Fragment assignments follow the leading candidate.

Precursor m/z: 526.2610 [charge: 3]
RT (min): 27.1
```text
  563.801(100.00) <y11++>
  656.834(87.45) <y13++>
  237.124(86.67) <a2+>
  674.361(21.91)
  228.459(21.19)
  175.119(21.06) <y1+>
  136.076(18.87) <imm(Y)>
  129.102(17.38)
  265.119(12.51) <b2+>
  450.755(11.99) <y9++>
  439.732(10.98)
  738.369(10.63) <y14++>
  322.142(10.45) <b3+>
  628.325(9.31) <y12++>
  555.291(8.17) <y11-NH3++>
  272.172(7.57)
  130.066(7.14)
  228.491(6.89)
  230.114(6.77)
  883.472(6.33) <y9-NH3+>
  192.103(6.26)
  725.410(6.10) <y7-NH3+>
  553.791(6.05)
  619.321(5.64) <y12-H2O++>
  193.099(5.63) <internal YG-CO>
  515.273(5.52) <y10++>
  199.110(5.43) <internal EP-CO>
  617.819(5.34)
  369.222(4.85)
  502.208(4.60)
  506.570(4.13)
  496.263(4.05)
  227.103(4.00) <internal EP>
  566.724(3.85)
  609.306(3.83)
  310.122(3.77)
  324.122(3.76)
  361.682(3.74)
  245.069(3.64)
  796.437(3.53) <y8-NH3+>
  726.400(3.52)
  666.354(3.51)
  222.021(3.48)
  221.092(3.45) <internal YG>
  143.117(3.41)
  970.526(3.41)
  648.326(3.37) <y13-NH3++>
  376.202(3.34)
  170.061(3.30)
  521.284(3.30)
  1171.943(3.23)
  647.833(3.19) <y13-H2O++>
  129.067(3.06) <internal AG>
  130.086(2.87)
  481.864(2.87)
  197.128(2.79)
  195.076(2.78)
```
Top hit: TYGEPESAGPSRAVR (almost certain, 99%)
Modified residues: none; Molecular formula: C66H105N21O24; Monoisotopic mass: 1575.7641 Da; Mass error: -1.9 ppm; Matched intensity: 68%; Bond coverage: 7 of 14; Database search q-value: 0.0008; Protein: Emerin (EMD, P50402); Location: 104-118; Taxon: Homo sapiens; Order taken from the database: S7-V14

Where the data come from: Taxon: Homo sapiens. The sample: strain: HEK-293T; material: nuclear extract; extract: mNeonGreen-Trap immunoprecipitation. Proteins were digested with trypsin. Instrument used: Orbitrap Exploris 480. Fragmentation used: HCD.